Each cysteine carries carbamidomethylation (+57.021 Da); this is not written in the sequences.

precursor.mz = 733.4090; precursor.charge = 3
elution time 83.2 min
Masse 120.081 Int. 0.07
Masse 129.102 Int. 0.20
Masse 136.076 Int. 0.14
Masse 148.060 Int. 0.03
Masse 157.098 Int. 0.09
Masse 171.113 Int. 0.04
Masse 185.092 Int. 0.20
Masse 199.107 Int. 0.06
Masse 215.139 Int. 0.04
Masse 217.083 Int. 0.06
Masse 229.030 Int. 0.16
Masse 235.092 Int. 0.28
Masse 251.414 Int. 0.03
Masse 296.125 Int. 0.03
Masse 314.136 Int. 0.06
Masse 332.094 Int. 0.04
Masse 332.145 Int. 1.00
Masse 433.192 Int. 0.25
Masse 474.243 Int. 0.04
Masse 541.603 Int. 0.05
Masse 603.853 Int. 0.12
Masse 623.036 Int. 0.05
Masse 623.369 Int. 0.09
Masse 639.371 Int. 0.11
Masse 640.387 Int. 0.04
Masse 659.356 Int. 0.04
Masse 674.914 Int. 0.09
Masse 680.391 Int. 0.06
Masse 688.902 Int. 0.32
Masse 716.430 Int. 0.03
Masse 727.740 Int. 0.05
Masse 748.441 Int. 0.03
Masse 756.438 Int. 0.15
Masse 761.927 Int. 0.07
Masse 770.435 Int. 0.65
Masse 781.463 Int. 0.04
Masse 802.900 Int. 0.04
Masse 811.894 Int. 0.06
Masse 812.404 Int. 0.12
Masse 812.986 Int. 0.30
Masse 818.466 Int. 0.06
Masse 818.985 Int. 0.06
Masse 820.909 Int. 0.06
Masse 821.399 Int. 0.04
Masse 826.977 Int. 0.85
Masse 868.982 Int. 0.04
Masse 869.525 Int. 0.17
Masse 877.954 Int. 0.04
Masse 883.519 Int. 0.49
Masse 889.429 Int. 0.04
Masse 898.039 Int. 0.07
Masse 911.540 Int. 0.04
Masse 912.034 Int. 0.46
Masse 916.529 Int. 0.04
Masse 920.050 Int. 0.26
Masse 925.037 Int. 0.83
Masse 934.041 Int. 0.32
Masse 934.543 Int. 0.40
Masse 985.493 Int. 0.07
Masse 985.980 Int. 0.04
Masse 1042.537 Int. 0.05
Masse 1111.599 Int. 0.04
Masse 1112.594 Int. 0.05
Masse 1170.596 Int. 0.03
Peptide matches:
1) KRREPLPSLEAVYLITPSE (prob. 99%)
Calculated monoisotopic mass: 2197.2107 Da | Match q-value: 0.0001 | Source protein: Syntaxin-binding protein 1 (STXBP1, P61764) | Protein's organism: Homo sapiens | Observed mass: 2197.205 Da | Residues whose order the peaks leave open: K1-E10
What each peak is: y1 148.060, y2 235.092, y3 332.145, y4 433.192, y6 659.356, b10^2 603.853, b11^2 639.371, b12^2 688.902, b13^2 770.435, b14^2 826.977, b15^2 883.519, b16^2 934.041, y2-18 217.083, y3-18 314.136, b12-17^2 680.391, b13-17^2 761.927, b14-17^2 818.466, b16-18^2 925.037, prec-17^3 727.740, int. PS-28 157.098, int. AV 171.113, int. PS 185.092, int. TP 199.107, int. IT 215.139, immonium Y 136.076, b16^2 isotope 934.543

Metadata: The specimen is from Homo sapiens. Conditions of this sample: material: frontal cortex; clinical group: Alzheimer's disease. Proteins were proteolysed with Lys-N. These are HCD spectra acquired on Orbitrap Eclipse.